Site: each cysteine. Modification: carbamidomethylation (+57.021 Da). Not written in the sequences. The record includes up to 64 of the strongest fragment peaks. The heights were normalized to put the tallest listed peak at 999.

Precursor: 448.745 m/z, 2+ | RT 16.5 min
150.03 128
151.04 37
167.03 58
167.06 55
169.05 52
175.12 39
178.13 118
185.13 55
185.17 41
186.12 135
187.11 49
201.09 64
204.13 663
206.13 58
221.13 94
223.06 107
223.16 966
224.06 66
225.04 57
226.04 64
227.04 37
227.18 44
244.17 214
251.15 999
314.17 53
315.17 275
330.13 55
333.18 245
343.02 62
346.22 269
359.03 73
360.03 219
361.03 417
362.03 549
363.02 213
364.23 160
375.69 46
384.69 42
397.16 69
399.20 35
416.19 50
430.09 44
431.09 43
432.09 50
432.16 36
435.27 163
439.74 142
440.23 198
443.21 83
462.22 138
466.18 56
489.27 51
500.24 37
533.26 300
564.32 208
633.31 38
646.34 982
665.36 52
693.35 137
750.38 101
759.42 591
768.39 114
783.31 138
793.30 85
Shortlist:
#1 HLLAEEGK - secure, 99%
Monoisotopic mass: 895.4763 Da
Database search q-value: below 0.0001
Protein match: Homoserine dehydrogenase (thrA, O67677)
Protein's organism: Aquifex aeolicus
Measured neutral mass: 895.475 Da
Order not shown by the fragments: none
Ion assignments: internal-LA 185.13, y2-H2O 186.12, y2-NH3 187.11, internal-AE 201.09, y2 204.13, a2 223.16, internal-LL 227.18, b2 251.15, internal-LAE 314.17, y3-H2O 315.17, internal-AEE 330.13, y3 333.18, b3-H2O 346.22, b3 364.23, b7++ 375.69, b4 435.27, precursor-H2O++ 439.74, precursor-NH3++ 440.23, internal-LAEE 443.21, y4 462.22, y5 533.26, b5 564.32, y6 646.34, a6 665.36, b6 693.35, b7 750.38, y7 759.42

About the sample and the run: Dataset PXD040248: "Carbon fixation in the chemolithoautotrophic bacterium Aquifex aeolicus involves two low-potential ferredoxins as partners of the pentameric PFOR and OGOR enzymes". Sampled organism(s): Aquifex aeolicus. Recorded for this sample: strain: VF5; material: cells; medium: SME mineral medium with thiosulfate under H2/CO2; time: late exponential phase; extract: total protein extract (5% SDS), S-Trap digestion. Digested with trypsin. Spectra were acquired by HCD fragmentation; the instrument was Q Exactive.